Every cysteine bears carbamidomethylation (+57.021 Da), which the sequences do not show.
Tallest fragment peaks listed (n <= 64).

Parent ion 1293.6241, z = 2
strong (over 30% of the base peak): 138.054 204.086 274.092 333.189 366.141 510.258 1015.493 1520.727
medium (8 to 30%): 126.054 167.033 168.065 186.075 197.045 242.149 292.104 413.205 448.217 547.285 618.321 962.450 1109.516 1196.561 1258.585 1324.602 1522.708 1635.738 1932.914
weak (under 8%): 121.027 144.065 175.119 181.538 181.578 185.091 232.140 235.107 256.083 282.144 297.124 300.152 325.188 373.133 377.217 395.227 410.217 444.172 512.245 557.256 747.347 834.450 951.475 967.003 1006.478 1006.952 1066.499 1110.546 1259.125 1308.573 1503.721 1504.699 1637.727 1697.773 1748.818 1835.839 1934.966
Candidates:
1) GALADEPPSLDPVQSFSQEAVDTGR (prob. 99%)
Theoretical neutral mass: 2585.2245 Da
Mass error: +3.5 ppm
Intensity explained: 52%
Bonds covered: 16 of 24
Organism: Homo sapiens
Observed mass: 2585.234 Da
Order not shown by the fragments: G1-L3, A4-E6, P8-S9, P12-V13, S17-E19
Peak identities:
  175.119 y(1)
  185.091 int(PS)
  232.140 y(2)
  235.107 int(SF)
  242.149 b(3)
  282.144 int(PPS)
  325.188 int(PVQ)
  333.189 y(3)
  395.227 int(PPSL)
  413.205 int(PSLD)
  448.217 y(4)
  510.258 int(PPSLD)
  547.285 y(5)
  557.256 b(6)
  618.321 y(6)
  951.475 b(10)
  962.450 y(9)
  1006.478 y(19)-H2O++
  1015.493 y(19)++
  1066.499 b(11)
  1109.516 y(10)
  1196.561 y(11)
  1324.602 y(12)
  1503.721 y(14)-NH3
  1520.727 y(14)
  1635.738 y(15)
  1748.818 y(16)
  1932.914 y(18)

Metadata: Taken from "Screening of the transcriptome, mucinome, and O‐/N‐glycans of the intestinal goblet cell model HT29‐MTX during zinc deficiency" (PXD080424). The specimen is from Homo sapiens. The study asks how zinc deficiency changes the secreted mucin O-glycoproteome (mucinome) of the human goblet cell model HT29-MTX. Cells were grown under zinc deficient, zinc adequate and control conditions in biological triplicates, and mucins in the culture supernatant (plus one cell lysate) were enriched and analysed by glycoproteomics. The sample was digested using trypsin. Fragment spectra were generated by HCD and measured on Orbitrap Eclipse.